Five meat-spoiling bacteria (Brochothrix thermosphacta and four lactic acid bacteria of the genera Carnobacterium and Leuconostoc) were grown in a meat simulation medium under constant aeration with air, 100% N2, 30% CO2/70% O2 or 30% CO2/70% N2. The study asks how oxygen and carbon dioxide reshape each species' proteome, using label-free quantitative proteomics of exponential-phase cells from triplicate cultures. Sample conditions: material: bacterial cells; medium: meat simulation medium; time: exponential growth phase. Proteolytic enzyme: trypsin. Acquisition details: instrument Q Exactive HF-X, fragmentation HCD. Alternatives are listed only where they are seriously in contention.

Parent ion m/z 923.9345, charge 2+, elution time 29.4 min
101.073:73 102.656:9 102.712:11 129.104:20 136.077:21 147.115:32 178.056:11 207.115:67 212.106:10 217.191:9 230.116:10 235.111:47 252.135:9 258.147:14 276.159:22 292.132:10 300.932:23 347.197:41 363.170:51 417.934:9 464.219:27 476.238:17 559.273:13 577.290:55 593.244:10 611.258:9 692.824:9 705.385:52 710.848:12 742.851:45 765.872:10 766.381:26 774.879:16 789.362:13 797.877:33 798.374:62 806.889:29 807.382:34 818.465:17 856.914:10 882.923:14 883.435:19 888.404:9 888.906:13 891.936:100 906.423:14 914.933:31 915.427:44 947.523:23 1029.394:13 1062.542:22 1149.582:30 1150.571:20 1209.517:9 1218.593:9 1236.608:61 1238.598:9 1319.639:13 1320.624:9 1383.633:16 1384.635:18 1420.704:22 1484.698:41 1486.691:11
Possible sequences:
1. AYQTM[Oxidation]SSDEIKTEAEK (near certain)
Molecular formula: C76H123N19O32S; Mass error: +13.1 ppm; Matched intensity: 82%; Backbone bonds with an ion: 15 of 15; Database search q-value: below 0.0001; Organism: Leuconostoc gelidum
Ion assignments:
101.073 73 imm(Q)
102.656 9 unassigned
102.712 11 unassigned
129.104 20 y1-H2O
136.077 21 imm(Y)
147.115 32 y1
178.056 11 unassigned
207.115 67 a2
212.106 10 int(QT-H2O)
217.191 9 unassigned
230.116 10 int(QT)
235.111 47 b2
252.135 9 unassigned
258.147 14 y2-H2O
276.159 22 y2
292.132 10 int(YQ)
300.932 23 unassigned
347.197 41 y3
363.170 51 b3
417.934 9 unassigned
464.219 27 b4
476.238 17 y4
559.273 13 y5-H2O
577.290 55 y5
593.244 10 b5-H2O
611.258 9 b5
692.824 9 unassigned
705.385 52 y6
710.848 12 y13-CH4SO(2+)
742.851 45 y13(2+)
765.872 10 unassigned
766.381 26 unassigned
774.879 16 y14-CH4SO(2+)
789.362 13 unassigned
797.877 33 y14-H2O(2+)
798.374 62 y14-NH3(2+)
806.889 29 y14(2+)
807.382 34 unassigned
818.465 17 y7
856.914 10 unassigned
882.923 14 unassigned
883.435 19 unassigned
888.404 9 y15(2+)
888.906 13 y15(2+) isotope
891.936 100 precursor-CH4SO(2+)
906.423 14 unassigned
914.933 31 precursor-H2O(2+)
915.427 44 precursor-NH3(2+)
947.523 23 y8
1029.394 13 b9
1062.542 22 y9
1149.582 30 y10
1150.571 20 unassigned
1209.517 9 unassigned
1218.593 9 y11-H2O
1236.608 61 y11
1238.598 9 unassigned
1319.639 13 y12-CH4SO
1320.624 9 unassigned
1383.633 16 y12
1384.635 18 y12 isotope
1420.704 22 y13-CH4SO
1484.698 41 y13
1486.691 11 unassigned